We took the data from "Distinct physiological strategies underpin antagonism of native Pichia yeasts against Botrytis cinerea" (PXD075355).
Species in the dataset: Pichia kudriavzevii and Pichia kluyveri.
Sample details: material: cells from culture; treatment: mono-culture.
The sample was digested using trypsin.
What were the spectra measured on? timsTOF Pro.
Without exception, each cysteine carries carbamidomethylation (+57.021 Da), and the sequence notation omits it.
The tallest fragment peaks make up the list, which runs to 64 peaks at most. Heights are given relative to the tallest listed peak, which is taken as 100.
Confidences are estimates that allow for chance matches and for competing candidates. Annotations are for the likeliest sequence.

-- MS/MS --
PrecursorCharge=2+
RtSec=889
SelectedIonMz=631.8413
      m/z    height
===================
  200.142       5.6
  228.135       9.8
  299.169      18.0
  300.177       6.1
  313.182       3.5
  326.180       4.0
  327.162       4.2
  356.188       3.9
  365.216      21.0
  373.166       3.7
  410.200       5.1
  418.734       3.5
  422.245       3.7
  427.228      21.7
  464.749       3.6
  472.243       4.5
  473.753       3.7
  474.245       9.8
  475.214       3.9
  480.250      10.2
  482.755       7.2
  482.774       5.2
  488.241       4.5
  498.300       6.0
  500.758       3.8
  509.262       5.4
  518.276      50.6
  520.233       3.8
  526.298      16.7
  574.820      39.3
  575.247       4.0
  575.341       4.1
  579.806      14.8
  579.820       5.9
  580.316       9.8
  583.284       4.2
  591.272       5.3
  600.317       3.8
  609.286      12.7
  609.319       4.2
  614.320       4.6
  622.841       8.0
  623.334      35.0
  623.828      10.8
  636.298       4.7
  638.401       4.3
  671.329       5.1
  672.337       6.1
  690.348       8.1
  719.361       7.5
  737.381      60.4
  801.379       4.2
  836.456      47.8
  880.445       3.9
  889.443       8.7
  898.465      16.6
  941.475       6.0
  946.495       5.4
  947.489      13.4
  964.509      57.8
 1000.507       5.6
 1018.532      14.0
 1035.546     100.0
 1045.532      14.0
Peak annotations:
  200.142 a2
  228.135 b2
  299.169 b3
  365.216 y3
  410.200 b4-NH3
  418.734 y7++
  427.228 b4
  472.243 VKED internal
  473.753 y8-H2O++
  474.245 y8-NH3++
  480.250 y4
  482.755 y8++
  498.300 a5
  509.262 b5-NH3
  518.276 y9++
  526.298 b5
  574.820 y10++
  591.272 y5-H2O
  609.286 y5
  622.841 p-H2O++
  623.334 p-NH3++
  719.361 y6-H2O
  737.381 y6
  836.456 y7
  880.445 b8-H2O
  898.465 b8
  946.495 y8-H2O
  947.489 y8-NH3
  964.509 y8
  1018.532 y9-NH3
  1035.546 y9
  1045.532 b9
Call: NLAQVKEDFAK
Match confidence: confident
Modified residues: none
Elemental formula: C56H91N15O18
Calculated monoisotopic mass: 1261.6667 Da
Precursor mass error: +1.1 ppm
Bond coverage: 9 of 10
Protein's organism: Pichia kluyveri
Order not fixed by the main ion series: A10-K11